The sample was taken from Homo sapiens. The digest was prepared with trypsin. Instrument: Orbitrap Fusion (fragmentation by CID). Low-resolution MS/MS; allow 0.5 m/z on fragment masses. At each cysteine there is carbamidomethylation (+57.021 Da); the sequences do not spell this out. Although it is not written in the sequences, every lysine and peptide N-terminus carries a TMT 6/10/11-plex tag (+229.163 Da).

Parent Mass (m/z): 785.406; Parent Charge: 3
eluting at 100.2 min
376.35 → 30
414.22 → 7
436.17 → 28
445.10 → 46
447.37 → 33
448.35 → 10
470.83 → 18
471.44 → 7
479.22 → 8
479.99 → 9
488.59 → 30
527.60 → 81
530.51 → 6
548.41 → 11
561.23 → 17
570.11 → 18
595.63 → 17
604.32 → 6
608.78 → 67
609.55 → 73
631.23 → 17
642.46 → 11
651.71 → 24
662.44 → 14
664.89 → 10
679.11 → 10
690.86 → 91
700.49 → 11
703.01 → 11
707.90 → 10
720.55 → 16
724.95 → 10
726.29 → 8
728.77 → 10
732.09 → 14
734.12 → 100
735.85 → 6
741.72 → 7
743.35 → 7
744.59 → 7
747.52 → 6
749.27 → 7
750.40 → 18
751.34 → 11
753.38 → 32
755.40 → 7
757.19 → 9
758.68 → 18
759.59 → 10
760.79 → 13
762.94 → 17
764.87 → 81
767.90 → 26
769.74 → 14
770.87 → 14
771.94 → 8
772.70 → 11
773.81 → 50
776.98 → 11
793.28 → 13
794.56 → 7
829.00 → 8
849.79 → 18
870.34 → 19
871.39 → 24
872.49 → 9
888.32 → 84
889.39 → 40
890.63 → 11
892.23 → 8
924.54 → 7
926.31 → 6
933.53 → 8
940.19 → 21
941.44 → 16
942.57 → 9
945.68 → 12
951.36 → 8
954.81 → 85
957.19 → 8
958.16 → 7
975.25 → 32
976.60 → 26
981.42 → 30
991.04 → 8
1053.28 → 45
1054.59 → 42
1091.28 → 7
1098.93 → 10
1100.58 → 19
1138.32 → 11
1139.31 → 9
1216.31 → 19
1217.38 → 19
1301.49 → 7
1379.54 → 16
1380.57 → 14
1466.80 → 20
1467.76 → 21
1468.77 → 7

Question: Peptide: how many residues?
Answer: A total of 16 residues.

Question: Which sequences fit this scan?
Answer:
  NTGYQFIYYSPENTAK [0.99]

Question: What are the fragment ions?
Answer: {"b2": 445.10, "y2": 447.37, "y2 iso1": 448.35, "y8^2+": 570.11, "b8^2+": 608.78, "y9^2+": 651.71, "y4": 662.44, "y10^2+": 707.90, "b10-H2O^2+": 724.95, "b10^2+": 734.12, "b5": 793.28, "y6-H2O": 870.34, "y6-NH3": 871.39, "y6-NH3 iso1": 872.49, "y6": 888.32, "y6 iso1": 889.39, "b6": 940.19, "b14^2+": 954.81, "y7": 975.25, "b7": 1053.28, "y8": 1138.32, "y8 iso1": 1139.31, "b8": 1216.31, "y9": 1301.49, "b9": 1379.54, "b9 iso1": 1380.57}